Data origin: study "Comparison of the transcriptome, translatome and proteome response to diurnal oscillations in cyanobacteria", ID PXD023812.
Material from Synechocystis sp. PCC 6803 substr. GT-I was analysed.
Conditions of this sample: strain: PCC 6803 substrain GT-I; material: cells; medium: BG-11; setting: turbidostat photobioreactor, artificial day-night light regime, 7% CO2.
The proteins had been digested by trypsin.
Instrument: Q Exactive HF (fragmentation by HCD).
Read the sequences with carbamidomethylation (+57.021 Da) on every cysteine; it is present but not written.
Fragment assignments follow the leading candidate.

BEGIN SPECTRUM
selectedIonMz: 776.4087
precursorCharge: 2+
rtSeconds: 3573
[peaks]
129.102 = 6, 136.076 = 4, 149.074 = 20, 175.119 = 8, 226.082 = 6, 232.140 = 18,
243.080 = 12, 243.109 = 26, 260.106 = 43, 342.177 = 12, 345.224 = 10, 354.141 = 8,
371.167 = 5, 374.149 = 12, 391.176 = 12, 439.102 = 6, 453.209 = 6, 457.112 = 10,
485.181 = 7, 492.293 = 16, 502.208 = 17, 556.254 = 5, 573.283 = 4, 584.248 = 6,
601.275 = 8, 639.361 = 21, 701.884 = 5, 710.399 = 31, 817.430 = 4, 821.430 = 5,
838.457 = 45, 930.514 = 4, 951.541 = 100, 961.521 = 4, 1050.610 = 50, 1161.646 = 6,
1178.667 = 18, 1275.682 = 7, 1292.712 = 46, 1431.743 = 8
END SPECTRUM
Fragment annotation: y_1 = 175.119, y_2 = 232.140, b_2-NH3 = 243.080, internal-QN = 243.109, b_2 = 260.106, internal-NQV = 342.177, y_3 = 345.224, internal-QNQ = 371.167, b_3 = 374.149, b_4-NH3 = 485.181, y_4 = 492.293, b_4 = 502.208, a_5 = 573.283, b_5-NH3 = 584.248, b_5 = 601.275, y_5 = 639.361, y_6 = 710.399, y_7-NH3 = 821.430, y_7 = 838.457, y_8 = 951.541, y_9 = 1050.610, y_10-NH3 = 1161.646, y_10 = 1178.667, y_11-NH3 = 1275.682, y_11 = 1292.712
Peptide matches:
  MQNQVLQAFFLGR - 0.99
Elemental formula: C70H110N20O18S
Calculated monoisotopic mass: 1550.8028 Da
Intensity explained: 83%
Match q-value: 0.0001
Protein's organism: Synechocystis sp.
Neutral mass: 1550.803 Da